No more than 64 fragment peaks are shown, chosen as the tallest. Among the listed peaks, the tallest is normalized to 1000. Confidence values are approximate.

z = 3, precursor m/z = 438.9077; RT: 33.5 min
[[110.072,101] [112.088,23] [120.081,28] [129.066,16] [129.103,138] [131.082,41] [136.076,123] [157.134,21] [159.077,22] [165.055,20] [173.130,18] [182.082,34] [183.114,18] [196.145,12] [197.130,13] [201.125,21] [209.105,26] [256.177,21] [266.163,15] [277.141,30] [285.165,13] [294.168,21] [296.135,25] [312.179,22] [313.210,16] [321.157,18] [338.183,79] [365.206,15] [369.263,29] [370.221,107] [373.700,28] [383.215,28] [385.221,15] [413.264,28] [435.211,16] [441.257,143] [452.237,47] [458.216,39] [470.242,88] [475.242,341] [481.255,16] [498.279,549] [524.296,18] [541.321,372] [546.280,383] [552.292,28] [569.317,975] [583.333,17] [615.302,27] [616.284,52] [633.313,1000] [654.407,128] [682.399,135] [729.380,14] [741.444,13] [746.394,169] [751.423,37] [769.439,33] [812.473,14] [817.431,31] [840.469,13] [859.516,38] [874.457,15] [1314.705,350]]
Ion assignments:
y5	633.313
b6	569.317
b5	498.279
y4	546.280
a6	541.321
parent	1314.705
y3	475.242
y6	746.394
b4	441.257
b7	682.399
a7	654.407
imm Y	136.076
b3	370.221
imm H	110.072
y2	338.183
y5-NH3	616.284
int. SAHR	452.237
int. SA-CO	131.082
y3-NH3	458.216
b8-H2O	751.423
y1	182.082
b8	769.439
y7	817.431
y6^2	373.700
b6-NH3	552.292
a4	413.264
y5-H2O	615.302
int. AH	209.105
int. SAH	296.135
imm R-NH3	112.088
int. SA	159.077
b2	256.177
int. LS	201.125
int. HR	294.168
y2-NH3	321.157
int. LS-CO	173.130
int. LS-H2O	183.114
int. AG	129.066
b5-NH3	481.255
b8^2	385.221
int. AHR	365.206
y8	874.457
a9	812.473
b9	840.469
b6^2	285.165
What it could be:
#1 RVNAGALSAHRY, confident
Theoretical neutral mass: 1313.6953 Da
Error: +4.6 ppm
Matched intensity: 91%
Residues the ladder does not order: R1-V2

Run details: Taxonomy: Homo sapiens. The experiment did not involve protease digestion of the sample. Instrument of acquisition: orbitrap.